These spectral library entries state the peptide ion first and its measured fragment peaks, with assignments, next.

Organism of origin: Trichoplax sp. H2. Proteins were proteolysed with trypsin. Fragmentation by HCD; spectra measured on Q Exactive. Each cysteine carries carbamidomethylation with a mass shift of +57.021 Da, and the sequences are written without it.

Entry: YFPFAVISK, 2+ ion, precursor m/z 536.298
84.045 <89>;
84.081 <102> "K-NH3 immonium";
86.097 <1000> "L/I immonium";
96.757 <207>;
110.072 <38>;
120.081 <471> "F immonium";
129.102 <183> "y1-H2O";
136.075 <872> "Y immonium";
147.112 <55> "y1";
149.045 <251>;
167.055 <149>;
173.128 <152>;
175.118 <134>;
187.144 <47>;
199.180 <93>;
205.096 <39>;
217.133 <103> "internal-FP-CO";
221.084 <57>;
239.093 <51>;
245.129 <41> "internal-FP";
249.159 <214>;
281.051 <501>;
283.144 <503> "a2";
299.061 <921>;
316.165 <93> "internal-PFA";
344.975 <46>;
359.027 <133>;
381.232 <309> "y7++";
415.036 <297>;
415.234 <123> "internal-PFAV";
435.756 <188>;
503.106 <53>;
517.332 <49> "y5";
528.319 <50> "internal-PFAVI";
595.302 <48>;
643.412 <37>;
644.411 <56>;
664.406 <56> "y6";
761.455 <292> "y7";
795.413 <97>
Assignment confidence: almost certain

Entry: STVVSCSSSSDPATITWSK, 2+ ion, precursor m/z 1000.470
138.992 <72>;
160.879 <75>;
171.076 <76> "b2-H2O";
225.124 <99>;
233.164 <122>;
234.144 <333> "y2";
248.070 <108> "internal-SC";
261.160 <85>;
270.145 <1000> "b3-H2O";
288.155 <332> "b3";
357.177 <96>;
387.223 <169> "b4";
420.224 <95> "y3";
437.578 <81>;
503.283 <711>;
521.272 <600> "y4";
550.187 <108>;
610.193 <85>;
618.313 <128>;
634.349 <139> "y5";
685.288 <90>;
755.879 <92>;
756.380 <141>;
848.235 <98>;
903.491 <379> "y8";
943.463 <114>;
944.462 <117>;
1106.575 <110>;
1192.582 <158> "y11";
1279.617 <156> "y12";
1366.658 <163> "y13";
1367.637 <152>;
1614.698 <104>
Assignment confidence: almost certain

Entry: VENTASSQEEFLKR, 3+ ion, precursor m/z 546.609
120.081 <118> "F immonium";
129.102 <193>;
143.082 <90>;
147.113 <112>;
166.086 <106>;
175.119 <482> "y1";
183.112 <121>;
185.165 <363>;
188.103 <143> "internal-NT-CO";
198.087 <141> "internal-NT-H2O";
199.071 <97>;
201.123 <1000> "a2";
213.159 <156>;
216.098 <409> "internal-NT";
226.081 <63>;
229.118 <483> "b2";
303.213 <137> "y2";
309.119 <65>;
466.748 <57> "y7-NH3++";
518.771 <140> "y8++";
562.293 <268> "y9++";
563.364 <156> "y4";
597.809 <255> "y10++";
639.326 <63> "y11-H2O++";
639.822 <65> "y11-NH3++";
648.333 <193> "y11++";
692.408 <177> "y5";
696.349 <118> "y12-H2O++";
696.840 <187> "y12-NH3++";
705.352 <284> "y12++";
733.407 <206>;
761.370 <119> "y13-NH3++";
769.874 <65> "y13++";
816.447 <161>;
821.452 <326> "y6";
880.444 <251>;
949.513 <67> "y7";
1036.544 <239> "y8";
1123.570 <339> "y9";
1194.610 <219> "y10"
Assignment confidence: almost certain

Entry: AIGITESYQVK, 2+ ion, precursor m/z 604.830
84.081 <228> "K-NH3 immonium";
86.097 <979> "L/I immonium";
94.890 <40>;
96.753 <88>;
96.759 <229>;
120.081 <82>;
129.102 <227> "y1-H2O";
130.086 <48> "y1-NH3";
136.075 <168> "Y immonium";
143.118 <275>;
147.112 <197> "y1";
157.133 <1000> "a2";
173.128 <60>;
175.119 <57>;
185.128 <260> "b2";
199.108 <55>;
201.122 <46>;
242.149 <351> "b3";
303.639 <40>;
327.240 <146>;
373.206 <74>;
379.164 <47>;
499.242 <349>;
753.373 <80> "y6";
854.424 <333> "y7";
952.994 <44>;
1024.521 <186> "y9"
Assignment confidence: almost certain